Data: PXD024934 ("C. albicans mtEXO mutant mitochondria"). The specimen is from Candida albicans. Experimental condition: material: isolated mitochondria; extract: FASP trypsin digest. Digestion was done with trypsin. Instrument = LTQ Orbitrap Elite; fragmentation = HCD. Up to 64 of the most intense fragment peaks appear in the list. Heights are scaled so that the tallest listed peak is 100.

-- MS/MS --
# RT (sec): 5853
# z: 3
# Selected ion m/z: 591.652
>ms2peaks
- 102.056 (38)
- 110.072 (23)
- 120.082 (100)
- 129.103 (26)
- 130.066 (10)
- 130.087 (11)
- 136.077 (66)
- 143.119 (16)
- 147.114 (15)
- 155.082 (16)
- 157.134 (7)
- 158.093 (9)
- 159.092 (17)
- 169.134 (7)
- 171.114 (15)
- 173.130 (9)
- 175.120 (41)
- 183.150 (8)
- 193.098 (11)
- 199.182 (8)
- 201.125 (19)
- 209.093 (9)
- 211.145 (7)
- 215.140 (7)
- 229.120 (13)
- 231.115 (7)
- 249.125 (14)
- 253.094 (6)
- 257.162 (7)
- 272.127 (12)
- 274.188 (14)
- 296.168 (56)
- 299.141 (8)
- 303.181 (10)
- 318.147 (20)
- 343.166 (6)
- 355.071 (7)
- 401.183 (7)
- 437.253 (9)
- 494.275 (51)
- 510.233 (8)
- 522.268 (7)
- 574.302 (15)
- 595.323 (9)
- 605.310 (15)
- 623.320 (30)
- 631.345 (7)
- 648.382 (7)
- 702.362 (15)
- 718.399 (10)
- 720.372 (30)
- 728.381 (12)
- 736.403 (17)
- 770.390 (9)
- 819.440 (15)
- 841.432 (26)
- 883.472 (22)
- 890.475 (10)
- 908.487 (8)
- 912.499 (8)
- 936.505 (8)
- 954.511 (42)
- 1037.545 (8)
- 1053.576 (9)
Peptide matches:
- IGVDHTIFAVEPGYVR, very high, 99%
Modified residues: none | Calculated monoisotopic mass: 1771.9257 Da | From protein: Large ribosomal subunit protein bL27m (MRP7, A0A1D8PRG0) | Residues: 83-98 | Taxon: Candida albicans | Order taken from the database: I1-G2, V3-H5
Explained peaks: F immonium 120.08, Y immonium 136.08, y5^2 296.17, y4 494.28, b9 954.51, y1 175.12, E immonium 102.06, y6 720.37, b6 623.32, H immonium 110.07, b8 883.47, internal PGY 318.15, internal VE-28 201.13, b7 736.40, a2 143.12, internal PG 155.08, b2 171.11, y7 819.44, b6-18 605.31, y6-18 702.36, y5-17 574.30, y2 274.19, internal VE 229.12, internal GVD 272.13, y8 890.48, y3 437.25, a6 595.32, b10 1053.58, y1-17 158.09, b9-18 936.51, y9 1037.55, y2-17 257.16, b5 522.27, internal TI 215.14, internal DH 253.09